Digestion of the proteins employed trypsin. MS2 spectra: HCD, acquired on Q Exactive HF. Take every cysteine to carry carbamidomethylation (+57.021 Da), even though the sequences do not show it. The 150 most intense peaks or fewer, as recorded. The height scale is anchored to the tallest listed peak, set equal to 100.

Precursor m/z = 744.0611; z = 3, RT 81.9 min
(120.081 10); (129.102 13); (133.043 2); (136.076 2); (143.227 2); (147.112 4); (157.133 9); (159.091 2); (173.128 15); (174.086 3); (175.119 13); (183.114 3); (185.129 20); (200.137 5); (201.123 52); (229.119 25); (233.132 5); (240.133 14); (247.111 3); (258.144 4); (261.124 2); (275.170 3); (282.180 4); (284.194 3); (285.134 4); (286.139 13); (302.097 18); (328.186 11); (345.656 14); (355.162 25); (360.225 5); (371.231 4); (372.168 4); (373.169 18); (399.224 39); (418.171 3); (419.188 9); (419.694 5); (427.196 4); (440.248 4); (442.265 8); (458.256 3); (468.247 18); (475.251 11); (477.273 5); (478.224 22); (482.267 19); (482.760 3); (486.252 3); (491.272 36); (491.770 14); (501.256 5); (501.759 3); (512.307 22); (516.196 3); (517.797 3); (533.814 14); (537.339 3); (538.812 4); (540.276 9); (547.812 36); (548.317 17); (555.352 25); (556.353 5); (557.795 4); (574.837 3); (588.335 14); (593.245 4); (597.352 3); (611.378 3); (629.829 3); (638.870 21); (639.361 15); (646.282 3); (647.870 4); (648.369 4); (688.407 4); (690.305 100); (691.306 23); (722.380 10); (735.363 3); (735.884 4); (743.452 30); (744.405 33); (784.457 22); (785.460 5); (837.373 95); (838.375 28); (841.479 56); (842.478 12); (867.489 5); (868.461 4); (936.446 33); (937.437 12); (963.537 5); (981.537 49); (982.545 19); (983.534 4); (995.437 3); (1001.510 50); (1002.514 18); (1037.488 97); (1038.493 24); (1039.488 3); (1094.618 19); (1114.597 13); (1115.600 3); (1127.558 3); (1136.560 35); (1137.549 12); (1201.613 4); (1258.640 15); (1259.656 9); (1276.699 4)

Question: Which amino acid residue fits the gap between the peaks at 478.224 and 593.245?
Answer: The spacing comes out at 115.021. That corresponds to aspartate (D), residue mass 115.027.

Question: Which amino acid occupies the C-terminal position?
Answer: Arginine, symbol R.

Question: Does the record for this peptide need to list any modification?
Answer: No modification to report.

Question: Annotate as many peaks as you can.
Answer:
  175.119 y1
  478.224 y4
  593.245 y5
  690.305 y6
  345.656 y6 2+
  837.373 y7
  419.188 y7 2+
  936.446 y8
  1037.488 y9
  1136.560 y10
  185.129 b2
  442.265 b4
  555.352 b5
  867.489 b9
  981.537 b10
  491.272 b10 2+
  1094.618 b11
  547.812 b11 2+
  597.352 b12 2+
  647.870 b13 2+
  537.339 b5-H2O
  482.267 b10-H2O 2+
  482.760 b10-NH3 2+
  538.812 b11-H2O 2+
  588.335 b12-H2O 2+
  638.870 b13-H2O 2+
  639.361 b13-NH3 2+
  688.407 b14-H2O 2+
  868.461 b17-NH3 2+
  157.133 a2
  173.128 int VT-CO
  183.114 int VT-H2O
  201.123 int VT
  240.133 int EK-H2O
  258.144 int EK
  282.180 int LPA
  371.231 int EKL
  427.196 int PAGSN
  516.196 int PDSSE
  540.276 int PAGSNI
  120.081 imm(F)
  491.770 b10 2+ isotope
  548.317 b11 2+ isotope
  556.353 b5 isotope
  648.369 b13 2+ isotope
  691.306 y6 isotope
  838.375 y7 isotope
  982.545 b10 isotope
  1038.493 y9 isotope
  1039.488 y9 2nd isotope

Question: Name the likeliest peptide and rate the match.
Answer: LAEKLPAGSNIVTVFPDSSER (99%)

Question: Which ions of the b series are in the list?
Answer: b2, b4, b5, b9, b10, b11, b12 and b13.

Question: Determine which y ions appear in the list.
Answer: y1, y4, y5, y6, y7, y8, y9 and y10.